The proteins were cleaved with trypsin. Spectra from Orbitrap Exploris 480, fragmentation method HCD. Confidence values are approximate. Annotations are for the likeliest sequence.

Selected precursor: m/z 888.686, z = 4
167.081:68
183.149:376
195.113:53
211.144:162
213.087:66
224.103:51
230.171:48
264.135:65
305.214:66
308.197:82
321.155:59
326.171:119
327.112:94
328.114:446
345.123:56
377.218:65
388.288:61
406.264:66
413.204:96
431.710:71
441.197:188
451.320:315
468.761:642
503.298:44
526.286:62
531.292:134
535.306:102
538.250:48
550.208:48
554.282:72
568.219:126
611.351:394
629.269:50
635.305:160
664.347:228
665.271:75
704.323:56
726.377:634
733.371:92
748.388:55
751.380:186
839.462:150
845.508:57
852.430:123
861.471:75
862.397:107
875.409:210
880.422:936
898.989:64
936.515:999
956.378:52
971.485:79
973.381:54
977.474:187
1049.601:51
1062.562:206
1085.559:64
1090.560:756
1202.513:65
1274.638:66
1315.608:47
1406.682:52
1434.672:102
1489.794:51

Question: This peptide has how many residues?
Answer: 26 residues in total.

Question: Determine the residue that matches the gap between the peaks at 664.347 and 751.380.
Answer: Difference 87.033, in line with serine (S) (residue mass 87.032).

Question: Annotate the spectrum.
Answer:
ion	m/z
y5	936.515
b5	880.422
b7	1090.560
y5 2+	468.761
y3	726.377
internal-PDD	328.114
y2	611.351
internal-PL-CO	183.149
y1	451.320
b3	664.347
a7	1062.562
internal-LPDD	441.197
b6	977.474
b4	751.380
internal-PL	211.144
internal-PPLPDD	635.305
y4	839.462
a5	852.430
internal-LPD	326.171
b2	535.306
b10	1434.672
internal-PSC(cam)-H2O	327.112
b4-H2O	733.371
internal-PLP	308.197
internal-PDDLL	554.282
internal-PD	213.087
b1	406.264
intact tag	305.214
b9	1274.638
y13 2+	898.989
internal-PSC(cam)	345.123
internal-PP	195.113
a10	1406.682
y10	1489.794
y6	1049.601
internal-PGS(ph)PPL	629.269
internal-PLPDD	538.250

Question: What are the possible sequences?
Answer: (tmtpro)-TEESEPLPSC(cam)PGS(ph)PPLPDDLLPLDC(cam)K(tmtpro) - 98%

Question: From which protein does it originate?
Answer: STAGA complex 65 subunit gamma (SUPT7L, O94864), residues 96 to 121.

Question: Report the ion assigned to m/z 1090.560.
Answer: Identity of m/z 1090.560: b7 - the first 7 residues (TEESEPL), charge 1+.